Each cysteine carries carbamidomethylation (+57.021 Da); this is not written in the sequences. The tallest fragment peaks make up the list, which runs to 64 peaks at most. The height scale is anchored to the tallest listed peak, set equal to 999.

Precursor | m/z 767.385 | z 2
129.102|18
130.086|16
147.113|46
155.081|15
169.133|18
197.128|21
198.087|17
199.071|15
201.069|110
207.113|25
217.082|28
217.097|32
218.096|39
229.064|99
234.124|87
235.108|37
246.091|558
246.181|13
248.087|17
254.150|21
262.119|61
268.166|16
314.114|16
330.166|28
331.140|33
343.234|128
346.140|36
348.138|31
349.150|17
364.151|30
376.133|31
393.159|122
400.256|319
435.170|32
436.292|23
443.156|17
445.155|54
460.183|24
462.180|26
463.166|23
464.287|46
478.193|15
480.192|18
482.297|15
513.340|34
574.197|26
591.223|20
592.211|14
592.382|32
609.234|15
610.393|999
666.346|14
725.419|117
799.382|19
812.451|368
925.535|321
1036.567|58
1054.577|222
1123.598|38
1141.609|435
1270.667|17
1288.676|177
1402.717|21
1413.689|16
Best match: MNFSELSDPLGPVK (0.99)
Modifications: none; Molecular formula: C68H108N16O22S; Monoisotopic mass: 1532.7545 Da; Intensity explained: 91%; Source protein: VWFA domain-containing protein (Fjoh_2058, A5FI82); Organism: Flavobacterium johnsoniae; Order taken from the database: none
Fragment matches: y1-H2O 129.102 | y1-NH3 130.086 | y1 147.113 | int GP 155.081 | int PV-CO 169.133 | int PV 197.128 | int SE-H2O 199.071 | int FS-CO 207.113 | int SE 217.082 | int FS-H2O 217.097 | a2 218.096 | b2-NH3 229.064 | int NF-CO 234.124 | int FS 235.108 | b2 246.091 | y2 246.181 | int GPV 254.150 | int NF 262.119 | int PLG 268.166 | int SEL 330.166 | int NFS-H2O 331.140 | y3 343.234 | int FSE-H2O 346.140 | int NFS 349.150 | int FSE 364.151 | b3-NH3 376.133 | b3 393.159 | y4 400.256 | b4-H2O 462.180 | b4-NH3 463.166 | int PLGPV 464.287 | int NFSE 478.193 | b4 480.192 | y5 513.340 | b5-H2O 591.223 | b5-NH3 592.211 | b5 609.234 | y6 610.393 | y7 725.419 | y8 812.451 | y9 925.535 | y10-H2O 1036.567 | y10 1054.577 | y11-H2O 1123.598 | y11 1141.609 | y12-H2O 1270.667 | y12 1288.676 | y13 1402.717

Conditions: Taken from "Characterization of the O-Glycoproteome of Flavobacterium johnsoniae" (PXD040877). Sample organism: Flavobacterium johnsoniae UW101. Recorded for this sample: strain: UW101; extract: SDS-PAGE gel bands, trypsin digest. The peptides come from proteins digested with trypsin. The mass spectrometer used for acquisition was Orbitrap Fusion Lumos.